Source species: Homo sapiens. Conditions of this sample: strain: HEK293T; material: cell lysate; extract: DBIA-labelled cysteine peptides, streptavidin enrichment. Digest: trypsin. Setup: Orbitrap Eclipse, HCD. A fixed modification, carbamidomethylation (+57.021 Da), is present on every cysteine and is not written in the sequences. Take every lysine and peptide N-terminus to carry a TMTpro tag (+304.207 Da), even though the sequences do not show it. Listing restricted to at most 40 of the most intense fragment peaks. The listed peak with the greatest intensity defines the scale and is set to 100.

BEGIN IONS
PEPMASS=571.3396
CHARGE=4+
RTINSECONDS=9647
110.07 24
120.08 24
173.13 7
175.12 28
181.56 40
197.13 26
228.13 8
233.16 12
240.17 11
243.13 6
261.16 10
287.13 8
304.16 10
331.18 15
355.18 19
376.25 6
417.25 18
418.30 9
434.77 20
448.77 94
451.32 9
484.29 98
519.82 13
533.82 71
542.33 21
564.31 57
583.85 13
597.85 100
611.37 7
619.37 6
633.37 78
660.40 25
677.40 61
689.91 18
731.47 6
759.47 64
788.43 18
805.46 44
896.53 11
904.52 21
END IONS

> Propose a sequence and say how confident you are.
IGGQVHAVQALVQLFLER
Estimated probability: 99%
Next best: none close

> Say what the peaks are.
110.07 (H immonium), 120.08 (F immonium), 175.12 (y1), 228.13 (int QV), 233.16 (int LF-CO), 243.13 (int LE), 261.16 (int LF), 287.13 (y2-NH3), 304.16 (y2), 417.25 (y3), 418.30 (b1), 448.77 (b6(2+)), 484.29 (b7(2+)), 533.82 (b8(2+)), 564.31 (y4), 597.85 (b9(2+)), 633.37 (b10(2+)), 660.40 (b4), 677.40 (y5), 689.91 (b11(2+)), 731.47 (a5), 759.47 (b5), 788.43 (y6-NH3), 805.46 (y6), 896.53 (b6), 904.52 (y7)

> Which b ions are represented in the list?
b1, b4, b5, b6, b7, b8, b9, b10 and b11.